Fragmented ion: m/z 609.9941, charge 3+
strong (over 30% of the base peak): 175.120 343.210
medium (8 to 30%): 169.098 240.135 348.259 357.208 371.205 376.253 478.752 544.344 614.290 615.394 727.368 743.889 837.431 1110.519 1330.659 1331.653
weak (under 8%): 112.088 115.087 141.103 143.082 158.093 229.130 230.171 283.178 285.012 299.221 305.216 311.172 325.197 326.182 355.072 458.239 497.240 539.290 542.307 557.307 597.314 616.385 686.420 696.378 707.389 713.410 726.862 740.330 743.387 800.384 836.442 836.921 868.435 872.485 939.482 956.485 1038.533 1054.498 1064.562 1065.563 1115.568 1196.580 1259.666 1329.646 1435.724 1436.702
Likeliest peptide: (+304.21)-APAAAADAGDVRDPAR
Confidence: 99%
Modifications: a TMTpro tag on the N-terminus
Molecular formula: C70[13C]7H127N23[15N]2O26
Monoisotopic mass: 1826.9560 Da
Mass error: +2.5 ppm
Share of listed intensity explained: 73%
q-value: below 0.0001
Source protein: Uncharacterized protein C1orf198 homolog (Q8C3W1)
Position in protein: 79-94
Species: Mus musculus
Observed mass: 1826.960 Da
Annotated peaks:
y3: 343.21
y1: 175.12
b1: 376.25
y6++: 357.21
int. DVR: 371.21
b3: 544.34
y9++: 478.75
int. PAA: 240.14
int. PA: 169.10
y15++ iso1: 727.37
b13++ iso1: 743.89
a1: 348.26
y3-NH3: 326.18
int. PA-CO: 141.10
int. PAAA: 311.17
y6: 713.41
y6-NH3: 696.38
y15++: 726.86
b13++: 743.39
b5: 686.42
y3-H2O: 325.20
cleaved tag: 305.22
int. PAAAAD: 497.24
int. AA-CO: 115.09
y4: 458.24
y1-NH3: 158.09
b7: 872.49
imm. R-NH3: 112.09
y8-NH3: 868.44
y9: 956.49
y10-NH3: 1054.50
y5-NH3: 597.31
y12-NH3: 1196.58
int. AA: 143.08
b10: 1115.57
y2-NH3: 229.13

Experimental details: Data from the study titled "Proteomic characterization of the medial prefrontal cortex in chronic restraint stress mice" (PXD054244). The sample analysed here came from Mus musculus. Sample details: material: medial prefrontal cortex. Protein cleavage by trypsin. Instrument | Orbitrap Fusion Lumos.